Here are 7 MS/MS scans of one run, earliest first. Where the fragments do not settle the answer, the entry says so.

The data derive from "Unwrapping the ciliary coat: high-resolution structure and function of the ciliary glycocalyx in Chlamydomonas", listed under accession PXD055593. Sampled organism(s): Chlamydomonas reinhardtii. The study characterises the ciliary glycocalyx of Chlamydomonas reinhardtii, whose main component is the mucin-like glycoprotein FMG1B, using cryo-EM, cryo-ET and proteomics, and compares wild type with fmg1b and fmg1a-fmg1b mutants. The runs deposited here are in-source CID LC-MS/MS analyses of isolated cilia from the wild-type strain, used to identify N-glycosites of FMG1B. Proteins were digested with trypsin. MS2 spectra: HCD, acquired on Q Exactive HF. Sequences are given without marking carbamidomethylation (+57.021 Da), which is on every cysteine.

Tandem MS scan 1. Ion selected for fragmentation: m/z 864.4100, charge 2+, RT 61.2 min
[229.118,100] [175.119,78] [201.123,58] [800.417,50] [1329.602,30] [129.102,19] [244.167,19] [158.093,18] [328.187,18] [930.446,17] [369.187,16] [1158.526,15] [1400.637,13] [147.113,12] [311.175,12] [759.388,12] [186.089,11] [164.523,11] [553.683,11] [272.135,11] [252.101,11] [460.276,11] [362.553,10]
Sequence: VEVAGGGGGGGGGGGGGENAVR - probable
Theoretical neutral mass: 1726.7983 Da
Labelled peaks: 175.12 is y1; 759.39 is y8; 930.45 is y11; 1158.53 is y15; 1329.60 is y18; 1400.64 is y19; 229.12 is b2; 328.19 is b3; 158.09 is y1-NH3; 201.12 is a2; 186.09 is internal-NA

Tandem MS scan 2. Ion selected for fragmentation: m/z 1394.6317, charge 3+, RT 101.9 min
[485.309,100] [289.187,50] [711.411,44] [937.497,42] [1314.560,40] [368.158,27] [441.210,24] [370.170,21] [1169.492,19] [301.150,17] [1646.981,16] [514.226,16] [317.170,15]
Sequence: SASAAAAYEPPAEEEEEQEQQQQQQLEQDPEPEPVAAK selected as M+2 - unlikely / SASAAAAYEPPAEEEEEQEQQQQQQ[+0.9840]LEQDPEPEPVAAK selected as M+1 - unlikely / SASAAAAYEPPAEEEEEQEQQQQQ[+0.9840]QLEQDPEPEPVAAK selected as M+1 - unlikely / SASAAAAYEPPAEEEEEQEQQQQ[+0.9840]QQLEQDPEPEPVAAK selected as M+1 - unlikely
Labelled peaks for the first candidate: 289.19 is y3; 485.31 is y5; 711.41 is y7; 937.50 is y9; 370.17 is b5-H2O; 441.21 is b6-H2O; 301.15 is internal-ASAA; 514.23 is internal-QEQQ

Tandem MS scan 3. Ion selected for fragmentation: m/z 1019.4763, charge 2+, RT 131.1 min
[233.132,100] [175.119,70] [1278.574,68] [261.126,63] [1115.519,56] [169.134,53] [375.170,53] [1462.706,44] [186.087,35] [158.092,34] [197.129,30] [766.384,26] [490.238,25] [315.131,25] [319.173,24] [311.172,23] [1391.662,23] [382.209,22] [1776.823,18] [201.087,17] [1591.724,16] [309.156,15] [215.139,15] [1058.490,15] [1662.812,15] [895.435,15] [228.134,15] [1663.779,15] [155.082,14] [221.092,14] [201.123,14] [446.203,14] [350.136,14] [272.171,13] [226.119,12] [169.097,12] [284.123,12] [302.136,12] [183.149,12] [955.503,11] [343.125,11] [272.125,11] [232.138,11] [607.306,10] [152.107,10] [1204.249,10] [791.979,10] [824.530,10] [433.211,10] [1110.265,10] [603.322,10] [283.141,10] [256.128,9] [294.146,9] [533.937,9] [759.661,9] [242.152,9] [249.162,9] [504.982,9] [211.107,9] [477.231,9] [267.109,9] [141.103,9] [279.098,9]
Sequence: M[+15.9949]INAEALYGYEYLGNSGR selected as M+1 - confident
Theoretical neutral mass: 2035.9309 Da
Labelled peaks: 175.12 is y1; 232.14 is y2; 319.17 is y3; 433.21 is y4; 490.24 is y5; 603.32 is y6; 766.38 is y7; 895.44 is y8; 1058.49 is y9; 1115.52 is y10; 1278.57 is y11; 1391.66 is y12; 1462.71 is y13; 1591.72 is y14; 1776.82 is y16; 261.13 is b2; 375.17 is b3; 446.20 is b4; 158.09 is y1-NH3; 197.13 is b2-CH4SO; 311.17 is b3-CH4SO; 382.21 is b4-CH4SO; 233.13 is a2; 186.09 is internal-NA; 201.09 is internal-AE; 221.09 is internal-YG; 228.13 is internal-IN; 272.13 is internal-AEA; 315.13 is internal-NAE; 350.14 is internal-GYE; 477.23 is internal-EALY

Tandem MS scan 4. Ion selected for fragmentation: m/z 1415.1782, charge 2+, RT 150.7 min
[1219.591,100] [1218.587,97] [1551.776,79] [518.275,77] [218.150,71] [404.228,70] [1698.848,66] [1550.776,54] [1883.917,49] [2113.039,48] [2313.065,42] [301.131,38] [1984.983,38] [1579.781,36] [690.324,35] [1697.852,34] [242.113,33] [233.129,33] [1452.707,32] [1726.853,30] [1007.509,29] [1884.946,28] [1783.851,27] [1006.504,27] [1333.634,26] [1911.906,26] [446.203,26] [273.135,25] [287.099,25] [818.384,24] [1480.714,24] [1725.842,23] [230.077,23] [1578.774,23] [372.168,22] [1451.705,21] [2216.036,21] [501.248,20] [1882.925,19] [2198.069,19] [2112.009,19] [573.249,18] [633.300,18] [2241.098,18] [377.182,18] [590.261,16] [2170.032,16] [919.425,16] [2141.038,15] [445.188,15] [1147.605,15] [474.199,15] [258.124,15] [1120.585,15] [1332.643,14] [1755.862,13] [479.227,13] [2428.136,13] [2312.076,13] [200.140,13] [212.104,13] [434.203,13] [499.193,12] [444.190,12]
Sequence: SGPYGQIFRPDNFVFGQTGAGN[+0.9840]NWAK - confident
Theoretical neutral mass: 2828.3307 Da
Labelled peaks: 218.15 is y2; 404.23 is y3; 518.28 is y4; 633.30 is y5; 690.32 is y6; 818.38 is y8; 919.43 is y9; 242.11 is b3; 590.26 is b6; 1006.50 is b9; 1218.59 is b11; 1332.64 is b12; 1578.77 is b14; 1725.84 is b15; 2312.08 is b22; 200.14 is y2-H2O; 501.25 is y4-NH3; 1333.63 is y13-NH3; 1480.71 is y14-NH3; 444.19 is b5-H2O; 1550.78 is a14; 1697.85 is a15; 287.10 is internal-GN[+0.9840]N; 372.17 is internal-NWA; 434.20 is internal-FGQT; 446.20 is internal-PYGQ; 474.20 is internal-PDNF; 1007.51 is b9 isotope; 1219.59 is b11 isotope; 1551.78 is a14 isotope; 1579.78 is b14 isotope; 1698.85 is a15 isotope; 1726.85 is b15 isotope

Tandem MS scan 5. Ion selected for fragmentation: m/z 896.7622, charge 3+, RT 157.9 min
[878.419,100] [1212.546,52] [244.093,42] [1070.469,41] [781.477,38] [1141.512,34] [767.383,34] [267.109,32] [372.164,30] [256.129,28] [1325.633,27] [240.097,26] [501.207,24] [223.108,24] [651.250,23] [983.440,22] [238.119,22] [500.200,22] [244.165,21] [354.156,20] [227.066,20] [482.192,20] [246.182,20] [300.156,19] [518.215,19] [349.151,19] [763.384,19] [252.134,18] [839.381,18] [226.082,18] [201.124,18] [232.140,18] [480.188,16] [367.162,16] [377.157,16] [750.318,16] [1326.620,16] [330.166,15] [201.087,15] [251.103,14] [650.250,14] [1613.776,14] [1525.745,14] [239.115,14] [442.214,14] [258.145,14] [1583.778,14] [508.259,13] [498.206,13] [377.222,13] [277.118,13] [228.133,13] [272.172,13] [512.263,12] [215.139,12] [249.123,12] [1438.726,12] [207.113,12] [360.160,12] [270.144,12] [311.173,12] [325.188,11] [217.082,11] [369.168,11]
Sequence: DQQETDLMLSSLLAASSGGGGGGGAGHGR selected as M+2 - probable
Theoretical neutral mass: 2685.2413 Da
Labelled peaks: 232.14 is y2; 839.38 is y11; 983.44 is y13; 1070.47 is y14; 1141.51 is y15; 1212.55 is y16; 1325.63 is y17; 1438.73 is y18; 1525.75 is y19; 763.38 is y19++; 244.09 is b2; 226.08 is b2-H2O; 227.07 is b2-NH3; 330.17 is internal-TDL; 360.16 is internal-DLM

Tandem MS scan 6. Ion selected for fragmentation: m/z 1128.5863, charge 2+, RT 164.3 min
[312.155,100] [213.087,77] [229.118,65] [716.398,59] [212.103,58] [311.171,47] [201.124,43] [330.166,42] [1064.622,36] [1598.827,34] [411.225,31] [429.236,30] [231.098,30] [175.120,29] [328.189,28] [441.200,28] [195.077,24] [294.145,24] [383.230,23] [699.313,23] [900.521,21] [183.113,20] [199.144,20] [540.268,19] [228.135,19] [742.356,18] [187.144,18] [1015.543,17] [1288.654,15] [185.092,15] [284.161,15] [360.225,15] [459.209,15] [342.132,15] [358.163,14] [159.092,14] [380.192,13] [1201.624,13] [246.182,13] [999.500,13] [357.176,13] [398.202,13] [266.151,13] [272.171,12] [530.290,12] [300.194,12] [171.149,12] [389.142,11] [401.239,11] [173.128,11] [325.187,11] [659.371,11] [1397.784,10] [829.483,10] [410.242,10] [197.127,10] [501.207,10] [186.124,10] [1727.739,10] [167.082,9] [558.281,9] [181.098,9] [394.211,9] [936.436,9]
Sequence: ETVVEVPNVSWDAIGGLENVK selected as M+1 - confident
Theoretical neutral mass: 2254.1481 Da
Labelled peaks: 246.18 is y2; 360.23 is y3; 659.37 is y6; 716.40 is y7; 829.48 is y8; 900.52 is y9; 1015.54 is y10; 1201.62 is y11; 1288.65 is y12; 1598.83 is y15; 231.10 is b2; 330.17 is b3; 429.24 is b4; 558.28 is b5; 213.09 is b2-H2O; 312.16 is b3-H2O; 411.23 is b4-H2O; 540.27 is b5-H2O; 401.24 is a4; 228.14 is internal-IGG; 300.19 is internal-TVV; 311.17 is internal-VPN; 328.19 is internal-VVE; 357.18 is internal-LEN; 398.20 is internal-PNVS; 410.24 is internal-VPNV; 699.31 is internal-PNVSWD; 159.09 is Imm-W

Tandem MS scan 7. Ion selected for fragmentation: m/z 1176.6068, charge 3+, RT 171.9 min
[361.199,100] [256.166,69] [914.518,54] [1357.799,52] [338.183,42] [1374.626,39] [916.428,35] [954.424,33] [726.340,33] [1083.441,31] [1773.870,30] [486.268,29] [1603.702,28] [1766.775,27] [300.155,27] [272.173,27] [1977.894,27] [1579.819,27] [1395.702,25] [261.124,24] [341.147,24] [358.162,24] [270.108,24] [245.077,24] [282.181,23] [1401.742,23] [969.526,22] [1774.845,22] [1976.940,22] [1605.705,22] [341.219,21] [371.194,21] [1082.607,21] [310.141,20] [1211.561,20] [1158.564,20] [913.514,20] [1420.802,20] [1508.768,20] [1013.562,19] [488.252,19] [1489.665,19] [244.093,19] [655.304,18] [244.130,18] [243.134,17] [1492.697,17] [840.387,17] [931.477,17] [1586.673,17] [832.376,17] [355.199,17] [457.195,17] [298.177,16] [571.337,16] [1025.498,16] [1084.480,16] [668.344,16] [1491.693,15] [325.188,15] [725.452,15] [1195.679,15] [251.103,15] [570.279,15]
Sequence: LAALDKLEDLLLAGNPLYNDYKENNATSEYR selected as M+1 - probable
Theoretical neutral mass: 3525.7627 Da
Labelled peaks: 338.18 is y2; 655.30 is y5; 726.34 is y6; 840.39 is y7; 954.42 is y8; 1211.56 is y10; 1374.63 is y11; 1489.67 is y12; 1603.70 is y13; 1766.78 is y14; 256.17 is b3; 725.45 is b7; 969.53 is b9; 1082.61 is b10; 1195.68 is b11; 1586.67 is y13-NH3; 298.18 is b6-NH3++; 300.16 is internal-ALD; 325.19 is internal-NPL; 358.16 is internal-LED; 371.19 is internal-AALD; 488.25 is internal-NPLY